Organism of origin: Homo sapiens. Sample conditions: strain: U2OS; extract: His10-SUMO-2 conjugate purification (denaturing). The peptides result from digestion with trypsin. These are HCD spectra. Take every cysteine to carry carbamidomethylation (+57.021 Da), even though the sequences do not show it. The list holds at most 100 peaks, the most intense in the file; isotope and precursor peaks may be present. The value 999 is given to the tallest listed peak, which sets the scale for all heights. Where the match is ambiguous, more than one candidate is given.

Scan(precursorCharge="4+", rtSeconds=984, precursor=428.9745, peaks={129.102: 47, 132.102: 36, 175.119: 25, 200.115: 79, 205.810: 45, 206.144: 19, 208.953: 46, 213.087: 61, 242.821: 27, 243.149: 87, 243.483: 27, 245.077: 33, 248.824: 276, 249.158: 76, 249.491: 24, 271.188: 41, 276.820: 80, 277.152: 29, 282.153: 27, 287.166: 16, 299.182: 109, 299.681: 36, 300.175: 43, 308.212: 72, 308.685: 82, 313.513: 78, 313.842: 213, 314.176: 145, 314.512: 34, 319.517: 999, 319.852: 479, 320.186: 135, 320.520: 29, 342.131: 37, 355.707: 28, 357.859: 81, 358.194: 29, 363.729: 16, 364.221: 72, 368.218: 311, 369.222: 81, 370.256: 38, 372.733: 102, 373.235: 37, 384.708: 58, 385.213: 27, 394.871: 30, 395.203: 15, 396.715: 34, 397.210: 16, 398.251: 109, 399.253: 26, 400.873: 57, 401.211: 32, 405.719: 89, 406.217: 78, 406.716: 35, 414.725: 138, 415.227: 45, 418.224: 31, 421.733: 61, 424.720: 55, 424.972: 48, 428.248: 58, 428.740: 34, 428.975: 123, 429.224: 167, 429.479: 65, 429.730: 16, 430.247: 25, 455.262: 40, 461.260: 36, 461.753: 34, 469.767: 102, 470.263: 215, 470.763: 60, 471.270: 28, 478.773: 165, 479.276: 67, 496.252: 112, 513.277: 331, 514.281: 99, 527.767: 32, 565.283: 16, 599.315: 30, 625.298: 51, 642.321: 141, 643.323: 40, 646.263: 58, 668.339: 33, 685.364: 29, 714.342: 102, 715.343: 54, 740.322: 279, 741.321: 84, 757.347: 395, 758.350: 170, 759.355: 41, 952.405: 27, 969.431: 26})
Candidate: (+43.01)-RVVDEDPDERRRK
How sure: 0.99
Precursor mass error: -1.5 ppm
Bonds covered: 9 of 12
Observed mass: 1711.869 Da
Annotated peaks:
- y7³⁺, 319.517
- y7³⁺ M+1, 319.852
- b6, 757.347
- b4, 513.277
- b6-NH3, 740.322
- y5³⁺, 248.824
- y7-NH3²⁺, 470.263
- b6 M+1, 758.350
- parent⁴⁺ M+1, 429.224
- y7²⁺, 478.773
- b5, 642.321
- y7³⁺ M+2, 320.186
- parent⁴⁺, 428.975
- b4-NH3, 496.252
- b3, 398.251
- b2, 299.182
- y7-H2O²⁺, 469.767
- y5²⁺, 372.733
- b4 M+1, 514.281
- b6-NH3 M+1, 741.321
- y8³⁺, 357.859
- b1, 200.115
- y5³⁺ M+1, 249.158
- y4²⁺, 308.212
- y5-NH3²⁺, 364.221
- y7²⁺ M+1, 479.276
- parent⁴⁺ M+2, 429.479
- int. DP, 213.087
- y6-NH3²⁺, 421.733
- y7-NH3²⁺ M+1, 470.763
- y9³⁺, 400.873
- parent-NH3⁴⁺, 424.720
- b5-NH3, 625.298
- parent-NH3⁴⁺ M+1, 424.972
- y1-H2O, 129.102
- y4³⁺, 205.810
- a2, 271.188
- b6 M+2, 759.355
- b5 M+1, 643.323
- a3, 370.256
- int. EDP, 342.131
- y5²⁺ M+1, 373.235
- int. DE, 245.077
- y8-NH3²⁺, 527.767
- y9³⁺ M+1, 401.211
- y8³⁺ M+1, 358.194
- y7³⁺ M+3, 320.520
- b8-NH3, 952.405
- b2-NH3, 282.153
- b3 M+1, 399.253
- b8, 969.431
- y5³⁺ M+2, 249.491
- y4³⁺ M+1, 206.144
- y6³⁺, 287.166
- y5-H2O²⁺, 363.729
- parent⁴⁺ M+3, 429.730